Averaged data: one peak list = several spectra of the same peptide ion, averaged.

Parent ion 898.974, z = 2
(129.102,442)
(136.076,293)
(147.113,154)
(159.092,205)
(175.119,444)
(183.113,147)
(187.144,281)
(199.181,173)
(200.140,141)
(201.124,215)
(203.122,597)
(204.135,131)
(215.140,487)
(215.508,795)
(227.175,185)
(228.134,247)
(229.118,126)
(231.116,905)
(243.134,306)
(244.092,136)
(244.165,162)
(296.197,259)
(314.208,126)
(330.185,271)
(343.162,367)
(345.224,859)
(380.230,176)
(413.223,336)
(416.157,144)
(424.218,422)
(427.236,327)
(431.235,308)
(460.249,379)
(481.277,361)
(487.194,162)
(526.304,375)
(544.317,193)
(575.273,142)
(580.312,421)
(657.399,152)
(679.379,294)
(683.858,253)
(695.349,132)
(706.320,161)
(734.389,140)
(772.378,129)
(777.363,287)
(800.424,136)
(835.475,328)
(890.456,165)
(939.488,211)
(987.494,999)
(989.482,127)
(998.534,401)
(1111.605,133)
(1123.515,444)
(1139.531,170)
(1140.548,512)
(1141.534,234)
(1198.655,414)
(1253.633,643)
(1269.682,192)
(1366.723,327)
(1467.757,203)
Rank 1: MVVTLIH[Oxidation]PIAMDDGLR [99%]
PTMs: oxidation on H7
Theoretical neutral mass: 1795.9325 Da
Fragment annotation:
175.119 y1
183.113 internal VT-18
187.144 internal TL-28
199.181 internal LI-28
201.124 internal VT
203.122 a2
215.140 internal TL
227.175 internal LI
231.116 b2
296.197 internal VTL-18
314.208 internal VTL
330.185 b3
345.224 y3
380.230 internal LIH[Oxidation]
413.223 b4-18
431.235 b4
460.249 y4
481.277 internal TLIH[Oxidation]
526.304 b5-18
544.317 b5
575.273 y5
657.399 b6
683.858 y12^2
706.320 y6
734.389 y13^2
777.363 y7
890.456 y8
987.494 y9
1123.515 y10-17
1140.548 y10
1141.534 y10 M+1
1253.633 y11
1366.723 y12
1467.757 y13

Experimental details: The sample comes from Escherichia coli. How were the ions fragmented? By HCD.